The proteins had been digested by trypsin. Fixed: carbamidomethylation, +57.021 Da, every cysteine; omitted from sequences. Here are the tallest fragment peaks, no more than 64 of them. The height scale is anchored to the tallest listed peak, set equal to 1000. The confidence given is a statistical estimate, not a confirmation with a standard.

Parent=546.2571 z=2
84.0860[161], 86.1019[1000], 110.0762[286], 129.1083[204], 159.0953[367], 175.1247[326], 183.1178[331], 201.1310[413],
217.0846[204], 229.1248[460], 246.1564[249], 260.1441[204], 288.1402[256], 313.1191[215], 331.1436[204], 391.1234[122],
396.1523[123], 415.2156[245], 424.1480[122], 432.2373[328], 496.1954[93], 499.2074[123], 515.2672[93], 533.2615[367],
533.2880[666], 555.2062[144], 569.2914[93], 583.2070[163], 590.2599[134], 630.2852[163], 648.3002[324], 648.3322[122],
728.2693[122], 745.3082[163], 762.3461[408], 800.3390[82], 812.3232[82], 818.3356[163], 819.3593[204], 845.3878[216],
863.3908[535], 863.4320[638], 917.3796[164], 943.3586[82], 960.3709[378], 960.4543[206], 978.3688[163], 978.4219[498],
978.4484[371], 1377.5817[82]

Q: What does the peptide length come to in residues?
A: Residues: 9.

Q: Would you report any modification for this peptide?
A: No, none.

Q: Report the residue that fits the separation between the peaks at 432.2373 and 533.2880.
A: A residue mass of 101.0477, that of threonine (T), matches the observed gap of 101.0507.

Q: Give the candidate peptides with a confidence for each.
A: IDTNDTWAR
How sure: high, 99%

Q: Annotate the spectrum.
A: 229.1248 y2-NH3; 246.1564 y2; 415.2156 y3-NH3; 432.2373 y3; 515.2672 y4-H2O; 533.2880 y4; 630.2852 y5-H2O; 648.3002 y5; 745.3082 y6-NH3; 762.3461 y6; 845.3878 y7-H2O; 863.3908 y7; 917.3796 b8; 978.4219 y8

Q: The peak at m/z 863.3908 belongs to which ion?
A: At m/z 863.3908 the ion is y7, which denotes the last 7 residues (TNDTWAR), charge 1+.